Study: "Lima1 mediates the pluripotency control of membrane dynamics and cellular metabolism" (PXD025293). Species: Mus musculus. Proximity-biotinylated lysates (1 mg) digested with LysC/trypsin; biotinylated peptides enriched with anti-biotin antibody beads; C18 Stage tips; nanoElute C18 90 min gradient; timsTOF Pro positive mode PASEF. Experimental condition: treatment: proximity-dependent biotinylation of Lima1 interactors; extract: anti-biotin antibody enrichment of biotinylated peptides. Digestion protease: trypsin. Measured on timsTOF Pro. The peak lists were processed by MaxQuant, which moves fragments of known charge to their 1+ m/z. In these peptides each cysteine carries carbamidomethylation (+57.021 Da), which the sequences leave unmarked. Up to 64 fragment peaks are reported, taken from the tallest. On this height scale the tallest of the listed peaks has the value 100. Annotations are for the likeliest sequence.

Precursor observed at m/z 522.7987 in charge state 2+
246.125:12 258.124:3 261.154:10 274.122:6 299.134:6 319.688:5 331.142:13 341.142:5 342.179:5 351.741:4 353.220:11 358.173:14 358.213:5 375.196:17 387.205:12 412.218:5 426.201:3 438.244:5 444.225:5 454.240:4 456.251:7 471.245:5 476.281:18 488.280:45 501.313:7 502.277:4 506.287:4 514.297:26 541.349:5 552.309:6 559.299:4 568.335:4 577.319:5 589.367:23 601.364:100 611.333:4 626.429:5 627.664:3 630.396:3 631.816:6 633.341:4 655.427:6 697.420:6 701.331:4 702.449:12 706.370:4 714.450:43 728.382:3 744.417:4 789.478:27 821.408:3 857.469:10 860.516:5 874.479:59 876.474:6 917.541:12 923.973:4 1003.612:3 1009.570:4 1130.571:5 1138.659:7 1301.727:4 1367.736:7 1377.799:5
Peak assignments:
- y5, 601.36
- y7, 874.48
- y4, 488.28
- y6, 714.45
- y3, 375.20
- y3-17, 358.17
- b3, 331.14
- int(IC-28), 246.13
- int(ICI), 387.21
- y2, 261.15
- y6-17, 697.42
- int(IC), 274.12
- b4, 444.23
Interpretation: GICIIINNK, confident, 99%
Formula: C45H81N13O13S | Cleavages seen: 6 of 8 | Protein's organism: Mus musculus | Precursor neutral mass: 1043.583 Da | Termini: one end was not made by the enzyme | Order not fixed by the main ion series: G1-I2, N8-K9